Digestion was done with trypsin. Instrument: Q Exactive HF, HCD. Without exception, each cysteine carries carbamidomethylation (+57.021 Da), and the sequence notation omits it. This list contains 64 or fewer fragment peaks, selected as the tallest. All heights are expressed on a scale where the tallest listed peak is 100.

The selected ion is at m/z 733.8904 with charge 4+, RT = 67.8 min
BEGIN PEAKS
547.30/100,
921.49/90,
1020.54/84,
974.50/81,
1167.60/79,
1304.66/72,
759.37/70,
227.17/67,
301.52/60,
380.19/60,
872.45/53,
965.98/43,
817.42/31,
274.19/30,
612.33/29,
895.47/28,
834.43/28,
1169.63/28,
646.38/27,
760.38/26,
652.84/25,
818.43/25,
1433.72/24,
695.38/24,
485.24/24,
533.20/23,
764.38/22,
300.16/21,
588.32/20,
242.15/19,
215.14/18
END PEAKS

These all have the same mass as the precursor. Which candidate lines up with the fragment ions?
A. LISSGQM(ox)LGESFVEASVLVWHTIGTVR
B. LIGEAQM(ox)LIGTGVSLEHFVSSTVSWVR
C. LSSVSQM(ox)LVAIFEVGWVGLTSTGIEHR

LIGEAQM(ox)LIGTGVSLEHFVSSTVSWVR (B). b and y ion matches: 3 for A, 15 for B and 1 for C.

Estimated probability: 99%
Peak annotations: 227.17 is b2; 274.19 is y2; 300.16 is internal IGE; 380.19 is internal LEH; 547.30 is y4; 612.33 is b6; 652.84 is y11(2+); 695.38 is b7-CH4SO; 759.37 is b7; 817.42 is y14(2+); 872.45 is b8; 895.47 is y16(2+); 921.49 is y8; 965.98 is y18-NH3(2+); 974.50 is y18(2+); 1020.54 is y9; 1167.60 is y10; 1304.66 is y11; 1433.72 is y12